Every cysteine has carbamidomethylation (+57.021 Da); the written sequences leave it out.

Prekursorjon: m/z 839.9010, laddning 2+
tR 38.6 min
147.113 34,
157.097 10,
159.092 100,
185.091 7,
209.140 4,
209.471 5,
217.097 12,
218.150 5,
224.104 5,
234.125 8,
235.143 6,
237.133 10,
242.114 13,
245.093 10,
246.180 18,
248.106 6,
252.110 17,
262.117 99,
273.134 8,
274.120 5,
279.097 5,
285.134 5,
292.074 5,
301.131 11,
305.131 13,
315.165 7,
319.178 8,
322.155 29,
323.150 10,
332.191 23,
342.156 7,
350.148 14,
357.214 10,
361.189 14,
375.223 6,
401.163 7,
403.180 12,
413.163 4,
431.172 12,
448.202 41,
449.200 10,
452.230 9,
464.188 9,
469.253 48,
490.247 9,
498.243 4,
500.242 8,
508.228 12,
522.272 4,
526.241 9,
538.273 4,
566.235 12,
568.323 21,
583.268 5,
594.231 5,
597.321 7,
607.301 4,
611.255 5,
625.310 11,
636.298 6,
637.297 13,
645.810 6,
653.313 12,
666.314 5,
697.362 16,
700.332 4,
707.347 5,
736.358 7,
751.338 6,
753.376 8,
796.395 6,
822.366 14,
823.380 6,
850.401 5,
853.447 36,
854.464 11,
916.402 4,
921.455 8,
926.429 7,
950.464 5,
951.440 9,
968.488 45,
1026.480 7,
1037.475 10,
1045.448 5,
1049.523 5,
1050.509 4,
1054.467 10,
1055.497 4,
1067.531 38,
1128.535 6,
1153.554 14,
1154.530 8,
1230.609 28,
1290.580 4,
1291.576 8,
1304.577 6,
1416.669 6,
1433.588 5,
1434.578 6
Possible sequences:
  SPGFHVQSWYDEVK (confidence 99%)
Modified residues: none
Cleavages seen: 12 of 13
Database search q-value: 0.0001
Protein: Cysteine-rich secretory protein LCCL domain-containing 2 (CRISPLD2, Q9H0B8)
Position in protein: 123-136
Precursor neutral mass: 1677.787 Da
Order taken from the database: S8-W9
Interpreted peaks:
- y1, 147.113
- y2, 246.180
- y3, 375.223
- y4, 490.247
- y5, 653.313
- y7, 926.429
- y8, 1054.467
- y9, 1153.554
- y10++, 645.810
- y13++, 796.395
- b2, 185.091
- b3, 242.114
- b5, 526.241
- b6, 625.310
- b7, 753.376
- b9, 1026.480
- b11, 1304.577
- b12, 1433.588
- y3-H2O, 357.214
- y5-NH3, 636.298
- y6-NH3, 822.366
- y8-NH3, 1037.475
- y10-NH3++, 637.297
- b3-H2O, 224.104
- b5-H2O, 508.228
- b6-H2O, 607.301
- b8-NH3, 823.380
- a2, 157.097
- a5, 498.243
- internal-VQS, 315.165
- internal-GFH, 342.156
- internal-PGFHV, 538.273
- W immonium, 159.092
- b12 isotope, 1434.578
Likely also present: FNWYVDGVEVHNAK/2 at m/z 839.40, with y2 218.150, b2 262.117, y3 332.191, y4 469.253, y5 568.323, y6 697.362, y11 1230.609

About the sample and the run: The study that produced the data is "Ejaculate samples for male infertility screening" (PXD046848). Material from Homo sapiens was analysed. Ejaculate split; centrifugation separated seminal plasma and PBS-washed spermatozoa. SDS lysis, 1D-gel concentration, in-gel trypsin digestion. Nano-LC (Ultimate 3000) on a Q Exactive HF Orbitrap, label-free shotgun. Conditions of this sample: material: seminal plasma; clinical group: healthy normozoospermic fertile. The peptides result from digestion with trypsin. These spectra were measured on Q Exactive HF.